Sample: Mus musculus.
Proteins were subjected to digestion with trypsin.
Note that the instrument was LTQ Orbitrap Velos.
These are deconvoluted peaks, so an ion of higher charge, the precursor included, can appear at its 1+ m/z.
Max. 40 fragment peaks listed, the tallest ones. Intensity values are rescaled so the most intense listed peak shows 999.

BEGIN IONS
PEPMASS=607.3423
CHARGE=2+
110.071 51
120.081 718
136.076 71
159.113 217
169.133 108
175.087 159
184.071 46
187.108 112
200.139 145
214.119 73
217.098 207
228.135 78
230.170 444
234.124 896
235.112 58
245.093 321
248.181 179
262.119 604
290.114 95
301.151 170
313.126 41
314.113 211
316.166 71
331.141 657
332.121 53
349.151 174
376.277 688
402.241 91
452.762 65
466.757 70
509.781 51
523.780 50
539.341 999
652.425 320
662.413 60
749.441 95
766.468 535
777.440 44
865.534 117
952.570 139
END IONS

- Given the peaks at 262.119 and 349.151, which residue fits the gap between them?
  Delta = 87.032; match: serine (S) (residue mass 87.032).

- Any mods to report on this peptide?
  Yes. To report: a TMT 6/10/11-plex tag on K8.

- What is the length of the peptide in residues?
  8 amino acid residues.

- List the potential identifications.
  NFSVNLYK[TMT6plex] (confidence 99%)

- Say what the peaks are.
  y1 +K[TMT6plex]: 376.277
y2 +Y: 539.341
y3 +L: 652.425
y4 +N: 766.468
y5 +V: 865.534
y6 +S: 952.570
b2 +NF: 262.119
b3 +S: 349.151
y4-NH3: 749.441
b2-NH3: 245.093
b3-H2O: 331.141
b3-NH3: 332.121
a2: 234.124
internal SV-CO: 159.113
internal SV: 187.108
internal NL-CO: 200.139
internal VN: 214.119
internal NL: 228.135
internal SVN: 301.151
imm. F: 120.081
imm. Y: 136.076
tag ion: 230.170

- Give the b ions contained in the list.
  b2 and b3.